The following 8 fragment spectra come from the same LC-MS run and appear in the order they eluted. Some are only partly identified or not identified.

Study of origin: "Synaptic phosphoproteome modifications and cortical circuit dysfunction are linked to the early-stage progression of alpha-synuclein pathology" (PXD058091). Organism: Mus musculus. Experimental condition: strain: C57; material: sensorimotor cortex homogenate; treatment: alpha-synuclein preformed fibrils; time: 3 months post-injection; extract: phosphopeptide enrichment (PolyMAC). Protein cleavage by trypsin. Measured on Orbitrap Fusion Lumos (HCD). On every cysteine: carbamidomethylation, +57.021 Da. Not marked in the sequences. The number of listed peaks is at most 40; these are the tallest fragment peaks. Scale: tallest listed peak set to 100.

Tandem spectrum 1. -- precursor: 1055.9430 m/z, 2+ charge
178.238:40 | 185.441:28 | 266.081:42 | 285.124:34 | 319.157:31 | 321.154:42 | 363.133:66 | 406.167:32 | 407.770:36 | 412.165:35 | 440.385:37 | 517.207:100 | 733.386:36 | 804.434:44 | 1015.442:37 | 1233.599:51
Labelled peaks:
ion	m/z
b3-H3PO4	285.124
y7	733.386
y8	804.434
y12	1233.599
Top candidate: QSS[Phospho]VTS[Phospho]QSQDVASLSSPSR
P(correct): 15%
Alternative assignments: QSS[Phospho]VT[Phospho]SQSQDVASLSSPSR - 10%; QSSVT[Phospho]S[Phospho]QSQDVASLSSPSR - 10%; QS[Phospho]SVT[Phospho]SQSQDVASLSSPSR - 10%

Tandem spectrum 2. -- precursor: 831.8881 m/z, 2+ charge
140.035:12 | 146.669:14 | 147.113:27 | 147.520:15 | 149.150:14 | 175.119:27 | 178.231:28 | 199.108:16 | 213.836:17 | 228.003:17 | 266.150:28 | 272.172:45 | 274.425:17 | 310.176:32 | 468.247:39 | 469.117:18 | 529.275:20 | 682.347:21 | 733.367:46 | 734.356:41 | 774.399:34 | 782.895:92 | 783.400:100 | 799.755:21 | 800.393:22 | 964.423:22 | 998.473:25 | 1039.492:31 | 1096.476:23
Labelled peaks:
ion	m/z
y1	147.113
y2	310.176
y4	468.247
y6	682.347
prec-H3PO4++	782.895
prec-H3PO4++ iso1	783.400
b9-H3PO4	998.473
y9	1039.492
b9	1096.476
Top candidate: KS[Phospho]QSIDEIDVGTYK
P(correct): 55%
Alternative assignments: KSQS[Phospho]IDEIDVGTYK - 35%

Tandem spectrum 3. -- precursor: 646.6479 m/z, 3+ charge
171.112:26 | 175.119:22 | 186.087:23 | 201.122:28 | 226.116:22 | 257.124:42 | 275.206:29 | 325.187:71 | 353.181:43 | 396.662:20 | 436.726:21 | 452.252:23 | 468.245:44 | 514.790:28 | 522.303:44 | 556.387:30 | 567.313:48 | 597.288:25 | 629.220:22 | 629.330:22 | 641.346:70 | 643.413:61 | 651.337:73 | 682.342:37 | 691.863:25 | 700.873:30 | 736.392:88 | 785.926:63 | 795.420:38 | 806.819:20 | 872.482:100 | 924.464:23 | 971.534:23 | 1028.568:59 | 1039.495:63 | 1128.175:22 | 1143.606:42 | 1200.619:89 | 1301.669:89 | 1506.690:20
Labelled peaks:
ion	m/z
y4-NH3++	226.116
y4	468.245
y5	567.313
y6	682.342
y7	795.420
y8	924.464
y9	1039.495
Top candidate: FKKS[Phospho]QSIDEIDVGTYK
P(correct): 55%
Alternative assignments: FKKSQS[Phospho]IDEIDVGTYK - 30%

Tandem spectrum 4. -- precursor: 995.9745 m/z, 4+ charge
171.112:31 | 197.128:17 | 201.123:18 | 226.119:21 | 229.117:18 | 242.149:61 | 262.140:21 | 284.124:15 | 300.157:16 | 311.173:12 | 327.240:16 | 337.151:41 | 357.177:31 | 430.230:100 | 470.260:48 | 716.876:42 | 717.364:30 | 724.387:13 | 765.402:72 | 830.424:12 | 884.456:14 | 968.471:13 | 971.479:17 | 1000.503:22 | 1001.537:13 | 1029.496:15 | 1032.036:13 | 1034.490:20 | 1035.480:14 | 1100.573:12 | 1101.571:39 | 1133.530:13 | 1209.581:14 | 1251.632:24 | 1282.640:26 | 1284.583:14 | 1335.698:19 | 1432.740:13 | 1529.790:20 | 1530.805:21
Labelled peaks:
ion	m/z
b2	171.112
internal-LD-CO	201.123
internal-LD	229.117
b3	242.149
y2	262.140
internal-PAD	284.124
internal-ALD	300.157
internal-GALD	357.177
y4	430.230
b5	470.260
y14++	716.876
y15++	765.402
y8	830.424
y19++	968.471
prec-H3PO4++++	971.479
y11	1101.571
y34+++	1133.530
y13	1335.698
y14	1432.740
y15	1529.790
y15 iso1	1530.805
Top candidate: IGALDLTNSSSSSSPTTTTHSPAAS[Phospho]PPPHTAVLESAPADK
P(correct): 30%
Alternative assignments: IGALDLTNSSSSSS[Phospho]PTTTTHSPAASPPPHTAVLESAPADK - 15%; IGALDLTNSSSSSSPTTTTHS[Phospho]PAASPPPHTAVLESAPADK - 15%

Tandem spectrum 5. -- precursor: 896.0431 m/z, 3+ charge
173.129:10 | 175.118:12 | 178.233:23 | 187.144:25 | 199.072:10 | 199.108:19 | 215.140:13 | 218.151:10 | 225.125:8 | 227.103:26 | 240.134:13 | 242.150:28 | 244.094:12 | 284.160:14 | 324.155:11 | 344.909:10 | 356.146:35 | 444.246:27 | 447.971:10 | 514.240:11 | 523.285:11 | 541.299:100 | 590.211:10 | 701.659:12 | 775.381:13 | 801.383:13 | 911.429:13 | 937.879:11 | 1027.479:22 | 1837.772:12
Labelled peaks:
ion	m/z
a2	187.144
internal-EP-CO	199.108
b2	215.140
y2	218.151
internal-EP	227.103
internal-VAA	242.150
internal-NE	244.094
b3-H3PO4	284.160
internal-PPE	324.155
internal-EPE	356.146
y4	444.246
y9++	514.240
y5-H2O	523.285
y5	541.299
y7	801.383
y9	1027.479
Top candidate: TLS[Phospho]VAAAFNEDEDSEPEEMPPEAK
P(correct): 60%
Alternative assignments: TLSVAAAFNEDEDS[Phospho]EPEEMPPEAK - 30%

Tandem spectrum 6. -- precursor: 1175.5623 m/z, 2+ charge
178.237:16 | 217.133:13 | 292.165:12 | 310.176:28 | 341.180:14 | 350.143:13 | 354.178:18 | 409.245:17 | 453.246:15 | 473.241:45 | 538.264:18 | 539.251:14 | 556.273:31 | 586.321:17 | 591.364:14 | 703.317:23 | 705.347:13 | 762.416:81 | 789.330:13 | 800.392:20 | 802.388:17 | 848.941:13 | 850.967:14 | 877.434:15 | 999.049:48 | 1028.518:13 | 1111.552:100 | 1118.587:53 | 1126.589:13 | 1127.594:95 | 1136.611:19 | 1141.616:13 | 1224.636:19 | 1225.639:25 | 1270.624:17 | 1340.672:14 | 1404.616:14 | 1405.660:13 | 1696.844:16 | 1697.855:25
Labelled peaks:
ion	m/z
y2-H2O	292.165
y2	310.176
b4-H3PO4	341.180
internal-PHD	350.143
internal-PNAA	354.178
y3	409.245
internal-PNAAV	453.246
internal-PFLD	473.241
y10++	556.273
internal-PFLDI	586.321
y7	762.416
b8-H3PO4	800.392
y15++	848.941
y8	877.434
b10-H3PO4	1028.518
y10	1111.552
y11	1224.636
y11 iso1	1225.639
y15	1696.844
y15 iso1	1697.855
Top candidate: IGST[Phospho]TNPFLDIPHDPNAAVYK
P(correct): 35%
Alternative assignments: IGS[Phospho]TTNPFLDIPHDPNAAVYK - 30%; IGSTT[Phospho]NPFLDIPHDPNAAVYK - 25%

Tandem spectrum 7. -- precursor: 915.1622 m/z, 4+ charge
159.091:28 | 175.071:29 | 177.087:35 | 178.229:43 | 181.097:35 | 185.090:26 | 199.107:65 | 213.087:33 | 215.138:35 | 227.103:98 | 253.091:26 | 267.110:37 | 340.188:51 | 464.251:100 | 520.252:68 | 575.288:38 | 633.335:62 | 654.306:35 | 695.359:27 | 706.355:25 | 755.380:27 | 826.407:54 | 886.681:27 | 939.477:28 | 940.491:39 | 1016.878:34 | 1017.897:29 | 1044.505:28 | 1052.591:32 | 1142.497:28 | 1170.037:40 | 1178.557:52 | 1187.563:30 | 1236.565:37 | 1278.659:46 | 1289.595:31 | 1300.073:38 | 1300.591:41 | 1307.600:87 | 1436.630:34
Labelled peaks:
ion	m/z
b2	267.110
internal-PEI	340.188
y4	464.251
y5-NH3	575.288
y6	755.380
y7	826.407
y8	939.477
b17++	1016.878
y9	1052.591
y11	1278.659
Top candidate: EHMM[Oxidation]DGVT[Phospho]TRTFCGTPDYIAPEIIAYQPYGK
P(correct): 20%
Alternative assignments: EHM[Oxidation]MDGVTTRTFCGT[Phospho]PDYIAPEIIAYQPYGK - 20%; EHM[Oxidation]MDGVTTRTFCGTPDY[Phospho]IAPEIIAYQPYGK - 15%; EHM[Oxidation]MDGVT[Phospho]TRTFCGTPDYIAPEIIAYQPYGK - 15%

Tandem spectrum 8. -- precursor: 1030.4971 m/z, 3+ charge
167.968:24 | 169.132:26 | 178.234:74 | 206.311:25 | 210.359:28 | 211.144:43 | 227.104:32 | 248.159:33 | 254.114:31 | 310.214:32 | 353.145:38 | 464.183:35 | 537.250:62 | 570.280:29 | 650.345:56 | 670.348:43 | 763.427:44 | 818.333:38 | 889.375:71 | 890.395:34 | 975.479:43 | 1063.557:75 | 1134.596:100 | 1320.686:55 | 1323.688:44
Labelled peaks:
ion	m/z
y2	248.159
y5	537.250
b9-H3PO4	818.333
b10-H3PO4	889.375
y10	1063.557
y11	1134.596
y13	1320.686
Top candidate: S[Phospho]MSETGTAAAPGVSSELLSVAAQTLLSSDTK
P(correct): 45%
Alternative assignments: SMS[Phospho]ETGTAAAPGVSSELLSVAAQTLLSSDTK - 20%; SMSET[Phospho]GTAAAPGVSSELLSVAAQTLLSSDTK - 15%; SMSETGT[Phospho]AAAPGVSSELLSVAAQTLLSSDTK - 10%